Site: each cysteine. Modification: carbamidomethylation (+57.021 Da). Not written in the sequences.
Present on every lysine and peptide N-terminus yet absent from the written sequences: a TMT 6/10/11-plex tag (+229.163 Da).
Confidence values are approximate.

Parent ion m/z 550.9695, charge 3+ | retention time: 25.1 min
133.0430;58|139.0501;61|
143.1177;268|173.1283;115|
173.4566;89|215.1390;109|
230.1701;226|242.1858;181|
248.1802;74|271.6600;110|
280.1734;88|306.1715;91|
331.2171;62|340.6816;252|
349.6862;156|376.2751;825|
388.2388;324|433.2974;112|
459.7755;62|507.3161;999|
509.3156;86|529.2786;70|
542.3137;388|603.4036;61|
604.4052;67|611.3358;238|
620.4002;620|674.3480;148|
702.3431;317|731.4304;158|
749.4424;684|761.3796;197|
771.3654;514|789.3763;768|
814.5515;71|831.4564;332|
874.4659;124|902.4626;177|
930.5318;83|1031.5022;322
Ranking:
1. TGPGCSIELMK (0.99)
Formula: C65[13C]8H125N15[15N]2O21S2
Calculated monoisotopic mass: 1649.8886 Da
Precursor error: -1.2 ppm
Share of listed intensity explained: 71%
Precursor neutral mass: 1649.887 Da
Assignments:
133.04: immonium C(cam)
230.17: whole tag
331.22: b1
376.28: y1
388.24: b2
507.32: y2
542.31: b4
620.40: y3
674.35: a5
702.34: b5
731.43: y4-H2O
749.44: y4
761.38: a6
771.37: b6-H2O
789.38: b6
874.47: a7
902.46: b7
1031.50: b8

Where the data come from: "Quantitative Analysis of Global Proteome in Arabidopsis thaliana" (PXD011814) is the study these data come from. The sample analysed here came from Arabidopsis thaliana. Sample conditions: material: seedling. Protease for the digest: trypsin. Instrument: Q Exactive; fragmentation: HCD.